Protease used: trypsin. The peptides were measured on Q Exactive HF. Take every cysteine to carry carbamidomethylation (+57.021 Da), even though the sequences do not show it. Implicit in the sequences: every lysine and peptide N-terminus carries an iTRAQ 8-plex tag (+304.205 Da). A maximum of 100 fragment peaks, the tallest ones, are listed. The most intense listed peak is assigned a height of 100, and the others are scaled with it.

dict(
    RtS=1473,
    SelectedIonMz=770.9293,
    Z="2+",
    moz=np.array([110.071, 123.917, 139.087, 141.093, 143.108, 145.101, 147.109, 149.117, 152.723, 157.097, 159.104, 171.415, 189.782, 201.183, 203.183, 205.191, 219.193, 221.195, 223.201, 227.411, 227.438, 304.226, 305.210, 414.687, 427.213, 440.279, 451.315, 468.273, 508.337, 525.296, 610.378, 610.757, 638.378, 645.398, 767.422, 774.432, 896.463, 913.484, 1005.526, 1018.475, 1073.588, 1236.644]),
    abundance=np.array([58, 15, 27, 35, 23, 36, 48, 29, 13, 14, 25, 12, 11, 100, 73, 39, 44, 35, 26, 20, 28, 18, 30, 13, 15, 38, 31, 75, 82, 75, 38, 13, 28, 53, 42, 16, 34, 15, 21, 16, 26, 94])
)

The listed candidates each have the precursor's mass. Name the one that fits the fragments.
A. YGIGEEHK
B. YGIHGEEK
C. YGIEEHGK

The answer is C, YGIEEHGK. How many b and y ions match? 5 for A, 5 for B and 10 for C.

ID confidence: firm
Interpreted peaks: 110.071 [H immonium], 305.210 [intact tag], 440.279 [a1], 451.315 [y1], 468.273 [b1], 508.337 [y2], 525.296 [b2], 610.378 [a3], 638.378 [b3], 645.398 [y3], 767.422 [b4], 774.432 [y4], 896.463 [b5], 1073.588 [y7]